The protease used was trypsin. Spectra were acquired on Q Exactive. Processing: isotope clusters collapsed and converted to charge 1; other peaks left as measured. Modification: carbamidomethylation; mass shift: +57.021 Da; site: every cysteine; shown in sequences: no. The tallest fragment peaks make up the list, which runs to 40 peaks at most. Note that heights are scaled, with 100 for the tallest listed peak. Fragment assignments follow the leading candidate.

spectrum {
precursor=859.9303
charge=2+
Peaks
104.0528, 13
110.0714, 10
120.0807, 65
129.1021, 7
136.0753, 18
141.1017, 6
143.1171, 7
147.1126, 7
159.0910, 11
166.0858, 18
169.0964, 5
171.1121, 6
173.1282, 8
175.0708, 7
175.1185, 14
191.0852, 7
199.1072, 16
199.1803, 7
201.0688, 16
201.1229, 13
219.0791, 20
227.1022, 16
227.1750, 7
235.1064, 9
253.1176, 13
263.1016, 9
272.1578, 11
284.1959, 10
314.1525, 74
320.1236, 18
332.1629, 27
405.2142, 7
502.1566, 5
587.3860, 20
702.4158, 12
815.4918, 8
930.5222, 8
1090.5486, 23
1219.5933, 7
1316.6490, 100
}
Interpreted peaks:
- y1+, 175.1185
- y5+, 587.3860
- y6+, 702.4158
- y7+, 815.4918
- y8+, 930.5222
- y9+, 1090.5486
- y10+, 1219.5933
- y11+, 1316.6490
- b2+, 219.0791
- b3+, 332.1629
- b2-H2O+, 201.0688
- b3-H2O+, 314.1525
- a2+, 191.0852
- AP-CO internal, 141.1017
- AP internal, 169.0964
- SL-CO internal, 173.1282
- PE-CO internal, 199.1072
- LI-CO internal, 199.1803
- SL internal, 201.1229
- PE internal, 227.1022
- LI internal, 227.1750
- SLA internal, 272.1578
- PECD internal, 502.1566
- M immonium, 104.0528
Sequence: MSLAPECDLDSLIVR, probability 99%
PTMs: only the fixed ones
Molecular formula: C72H123N19O25S2
Explained intensity: 67%
Bond coverage: 10 of 14
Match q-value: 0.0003
From protein: 26S proteasome regulatory subunit 6B homolog (DASC09_022600, A0AAV5QKA2)
Observed mass: 1717.846 Da
Residues whose order the peaks leave open: M1-S2, S11-V14